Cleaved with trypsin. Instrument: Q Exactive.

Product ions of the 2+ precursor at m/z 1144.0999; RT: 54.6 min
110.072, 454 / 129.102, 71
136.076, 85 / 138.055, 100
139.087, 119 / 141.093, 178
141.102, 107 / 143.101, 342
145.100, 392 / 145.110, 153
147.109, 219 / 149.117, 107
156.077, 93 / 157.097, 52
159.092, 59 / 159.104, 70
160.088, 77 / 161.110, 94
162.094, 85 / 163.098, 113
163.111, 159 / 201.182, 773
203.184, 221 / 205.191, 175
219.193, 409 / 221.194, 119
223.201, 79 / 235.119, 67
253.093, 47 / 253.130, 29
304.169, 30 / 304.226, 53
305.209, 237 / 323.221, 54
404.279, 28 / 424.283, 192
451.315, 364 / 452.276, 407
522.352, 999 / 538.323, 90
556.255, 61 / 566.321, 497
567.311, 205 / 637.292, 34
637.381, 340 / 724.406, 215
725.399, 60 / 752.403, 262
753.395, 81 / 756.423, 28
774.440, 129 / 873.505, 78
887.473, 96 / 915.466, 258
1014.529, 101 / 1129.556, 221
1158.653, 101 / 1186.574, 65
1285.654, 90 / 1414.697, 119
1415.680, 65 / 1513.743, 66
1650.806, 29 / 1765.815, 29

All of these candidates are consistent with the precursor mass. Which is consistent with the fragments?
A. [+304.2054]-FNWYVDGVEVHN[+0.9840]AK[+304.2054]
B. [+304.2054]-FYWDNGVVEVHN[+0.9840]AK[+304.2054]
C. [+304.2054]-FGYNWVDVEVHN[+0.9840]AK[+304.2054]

A
Matching b and y ions: 18 for A, 12 for B and 12 for C.

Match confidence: very strong, 99%
Matched peaks: imm(H) 110.072 | internal GV-CO 129.102 | imm(Y) 136.076 | internal GV 157.097 | imm(W) 159.092 | internal HN[+0.9840] 253.093 | tag ion 305.209 | a1 424.283 | y1 451.315 | b1 452.276 | y2 522.352 | a2 538.323 | b2 566.321 | y3 637.381 | a3 724.406 | b3 752.403 | y4-H2O 756.423 | y4 774.440 | y5 873.505 | a4 887.473 | b4 915.466 | b5 1014.529 | b6 1129.556 | y8 1158.653 | b7 1186.574 | b8 1285.654 | b9 1414.697 | b10 1513.743 | b11 1650.806 | b12 1765.815